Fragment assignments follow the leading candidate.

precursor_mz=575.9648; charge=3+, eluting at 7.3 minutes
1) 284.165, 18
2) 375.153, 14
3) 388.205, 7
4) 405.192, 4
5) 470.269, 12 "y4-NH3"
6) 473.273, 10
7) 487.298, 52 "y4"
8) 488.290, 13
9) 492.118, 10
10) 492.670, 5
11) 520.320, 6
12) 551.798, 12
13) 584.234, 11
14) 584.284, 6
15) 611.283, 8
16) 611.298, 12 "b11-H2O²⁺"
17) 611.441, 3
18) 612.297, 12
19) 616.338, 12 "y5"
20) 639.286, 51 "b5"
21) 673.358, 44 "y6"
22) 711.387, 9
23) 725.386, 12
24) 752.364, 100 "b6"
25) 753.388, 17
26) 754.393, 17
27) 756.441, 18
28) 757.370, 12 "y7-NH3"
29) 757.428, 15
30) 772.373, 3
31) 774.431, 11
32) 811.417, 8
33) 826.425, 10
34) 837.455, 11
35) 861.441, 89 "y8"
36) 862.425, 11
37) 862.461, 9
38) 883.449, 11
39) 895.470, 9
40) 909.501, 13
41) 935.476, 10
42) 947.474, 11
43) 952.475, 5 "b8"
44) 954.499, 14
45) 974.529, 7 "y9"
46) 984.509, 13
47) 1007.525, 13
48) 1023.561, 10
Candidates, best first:
1. FRDGYLISTGEPSKR (confident, 99%)
PTMs: none
Elemental formula: C76H120N22O24
Calculated mass: 1724.8846 Da
Precursor mass error: -7.0 ppm
Matched intensity: 50%
Bond coverage: 7 of 14
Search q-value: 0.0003
Source protein: 40S ribosomal protein S3 (PBK173_000390300, A0A113SLF1)
Position in protein: 153-167
Neutral mass: 1724.873 Da
Residues the ladder does not order: F1-Y5, P12-R15

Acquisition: The protease used was trypsin.